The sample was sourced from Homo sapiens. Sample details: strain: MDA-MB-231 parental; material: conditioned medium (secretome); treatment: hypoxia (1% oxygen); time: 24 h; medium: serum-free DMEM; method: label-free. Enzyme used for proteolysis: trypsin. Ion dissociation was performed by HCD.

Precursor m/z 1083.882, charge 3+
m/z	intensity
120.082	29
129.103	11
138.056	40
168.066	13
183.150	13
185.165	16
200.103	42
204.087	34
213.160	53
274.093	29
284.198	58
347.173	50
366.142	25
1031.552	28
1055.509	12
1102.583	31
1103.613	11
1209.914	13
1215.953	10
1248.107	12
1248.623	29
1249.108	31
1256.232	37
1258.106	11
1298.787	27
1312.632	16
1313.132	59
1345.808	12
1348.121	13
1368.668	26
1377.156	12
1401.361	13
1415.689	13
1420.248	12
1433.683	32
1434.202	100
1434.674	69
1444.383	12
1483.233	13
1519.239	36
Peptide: VLAVNQENEQLMEDYEKLASDLLEWIR at M+1
Estimated confidence: 90%
Also possible: none close
Chemical formula: C143H226N36O48S; Explained intensity: 30%; Bonds covered: 7 of 26; Protein: Alpha-actinin-1 (ACTN1, P12814); Observed mass: 3248.624 Da (M+1 peak)
Fragment ions:
120.082	29	?
129.103	11	?
138.056	40	?
168.066	13	?
183.150	13	?
185.165	16	a2
200.103	42	?
204.087	34	?
213.160	53	b2
274.093	29	?
284.198	58	b3
347.173	50	?
366.142	25	?
1031.552	28	y8
1055.509	12	?
1102.583	31	y9
1103.613	11	?
1209.914	13	?
1215.953	10	?
1248.107	12	y20^2+
1248.623	29	?
1249.108	31	?
1256.232	37	?
1258.106	11	b22-18^2+
1298.787	27	?
1312.632	16	y21^2+
1313.132	59	y21^2+ 13C
1345.808	12	?
1348.121	13	?
1368.668	26	?
1377.156	12	?
1401.361	13	?
1415.689	13	?
1420.248	12	?
1433.683	32	y23^2+
1434.202	100	?
1434.674	69	?
1444.383	12	?
1483.233	13	y24^2+
1519.239	36	?